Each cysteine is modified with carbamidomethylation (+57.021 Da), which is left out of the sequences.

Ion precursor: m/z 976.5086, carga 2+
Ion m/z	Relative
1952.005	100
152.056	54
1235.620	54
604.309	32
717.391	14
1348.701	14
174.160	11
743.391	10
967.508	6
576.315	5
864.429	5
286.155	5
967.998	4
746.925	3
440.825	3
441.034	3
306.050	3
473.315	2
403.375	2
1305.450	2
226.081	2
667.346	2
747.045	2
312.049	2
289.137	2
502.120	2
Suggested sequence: [-17.0265]-QLIEHIGSNLGTESTTIR, 60%; else something else, 40%
Measured neutral mass: 1951.003 Da
Peak assignments:
| m/z | ion |
|---|---|
| 864.429 | y8+ |
| 1235.620 | y12+ |
| 1348.701 | y13+ |
| 743.391 | y14++ |
| 604.309 | b5+ |
| 717.391 | b6+ |
| 576.315 | a5+ |
| 967.508 | precursor-H2O++ |
| 967.998 | precursor-NH3++ |
| 1952.005 | precursor+ |

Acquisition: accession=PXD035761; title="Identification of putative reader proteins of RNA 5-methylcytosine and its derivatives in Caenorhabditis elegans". The specimen is from Caenorhabditis elegans. Conditions of this sample: material: whole worm lysate, RNA bait pulldown; time: gravid adult; medium: NGM plates with E. coli HB101. Protein cleavage by trypsin. Data were collected on Q Exactive. Fragment m/z values are singly charged equivalents where a charge could be assigned, and as recorded otherwise.